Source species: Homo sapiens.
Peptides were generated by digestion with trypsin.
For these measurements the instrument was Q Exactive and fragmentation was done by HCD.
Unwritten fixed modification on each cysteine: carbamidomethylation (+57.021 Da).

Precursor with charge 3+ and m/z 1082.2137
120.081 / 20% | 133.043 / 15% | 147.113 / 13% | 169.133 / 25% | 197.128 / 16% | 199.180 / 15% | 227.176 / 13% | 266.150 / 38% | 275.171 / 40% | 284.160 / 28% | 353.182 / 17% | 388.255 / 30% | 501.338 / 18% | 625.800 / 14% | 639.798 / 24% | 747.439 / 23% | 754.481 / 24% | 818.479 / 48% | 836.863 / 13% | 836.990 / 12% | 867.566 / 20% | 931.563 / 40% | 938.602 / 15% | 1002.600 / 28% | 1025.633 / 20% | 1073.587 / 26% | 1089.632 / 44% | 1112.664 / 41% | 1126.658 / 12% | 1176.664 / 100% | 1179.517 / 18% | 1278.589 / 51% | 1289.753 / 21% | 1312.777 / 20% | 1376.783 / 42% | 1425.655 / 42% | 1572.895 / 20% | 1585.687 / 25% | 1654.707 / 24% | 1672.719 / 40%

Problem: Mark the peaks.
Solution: {"147.113": "y1", "275.171": "y3", "388.255": "y4", "501.338": "y5", "747.439": "y7", "818.479": "y8", "931.563": "y9", "1002.600": "y10", "1089.632": "y11", "1176.664": "y12", "1289.753": "y13", "1376.783": "y14", "1572.895": "y16", "227.176": "b2", "1179.517": "b10", "1278.589": "b11", "639.798": "b11^2", "1425.655": "b12", "1585.687": "b13", "1672.719": "b14", "836.863": "b14^2", "754.481": "y8-CH4SO", "867.566": "y9-CH4SO", "938.602": "y10-CH4SO", "1025.633": "y11-CH4SO", "1112.664": "y12-CH4SO", "1312.777": "y14-CH4SO", "1654.707": "b14-H2O", "199.180": "a2", "169.133": "int(PV-CO)", "197.128": "int(PV)", "266.150": "int(SPV-H2O)", "284.160": "int(SPV)", "120.081": "Imm-F", "133.043": "Imm-C(cam)"}

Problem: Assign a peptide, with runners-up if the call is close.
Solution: ILCQDNPSHNVFCSPVSISSALAM[Oxidation]VLLGAK
Posterior probability: 0.99
Runners-up: n/a

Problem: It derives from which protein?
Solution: Serpin B9 (SERPINB9, P50453), residues 18 to 47.

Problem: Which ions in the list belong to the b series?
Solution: b2, b10, b11, b12, b13 and b14.